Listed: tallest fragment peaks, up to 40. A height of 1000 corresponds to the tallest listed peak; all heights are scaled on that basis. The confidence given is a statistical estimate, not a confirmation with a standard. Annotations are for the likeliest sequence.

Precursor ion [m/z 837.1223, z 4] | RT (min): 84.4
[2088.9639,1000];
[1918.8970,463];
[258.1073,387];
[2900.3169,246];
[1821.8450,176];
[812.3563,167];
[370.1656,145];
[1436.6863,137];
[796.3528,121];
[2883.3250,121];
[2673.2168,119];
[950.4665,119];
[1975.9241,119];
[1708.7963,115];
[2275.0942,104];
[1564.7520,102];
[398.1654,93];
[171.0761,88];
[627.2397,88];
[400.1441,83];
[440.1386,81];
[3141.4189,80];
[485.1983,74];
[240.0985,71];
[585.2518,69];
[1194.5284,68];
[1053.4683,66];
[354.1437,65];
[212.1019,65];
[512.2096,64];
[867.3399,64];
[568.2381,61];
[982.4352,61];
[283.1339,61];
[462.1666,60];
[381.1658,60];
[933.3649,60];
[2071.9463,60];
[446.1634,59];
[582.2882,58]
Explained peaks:
mz,ion
950.4665,y(10)
1436.6863,y(15)
1564.7520,y(16)
1708.7963,y(18)
1821.8450,y(19)
1918.8970,y(20)
1975.9241,y(21)
2088.9639,y(22)
2673.2168,y(28)
2900.3169,y(31)
3141.4189,y(34)
2071.9463,y(22)-NH3
171.0761,internal-P(ox)G
240.0985,internal-GSP(ox)-H2O
258.1073,internal-GSP(ox)
398.1654,internal-P(ox)GGP(ox)G
400.1441,internal-P(ox)GND
512.2096,internal-P(ox)GGP(ox)GN
Ranked matches: {"GM(ox)PGSP(ox)GGP(ox)GNDGKP(ox)GPP(ox)GSQGESGRP(ox)GPP(ox)GPSGPR": "unlikely", "GMP(ox)GSP(ox)GGP(ox)GNDGKP(ox)GPP(ox)GSQGESGRP(ox)GPPGPSGP(ox)R": "unlikely"}
The fragments leave the site open.
Precursor neutral mass: 3344.460 Da

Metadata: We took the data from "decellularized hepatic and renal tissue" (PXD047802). The sample comes from Mus musculus. Enzyme: trypsin. Measurements were performed with impact II as the instrument.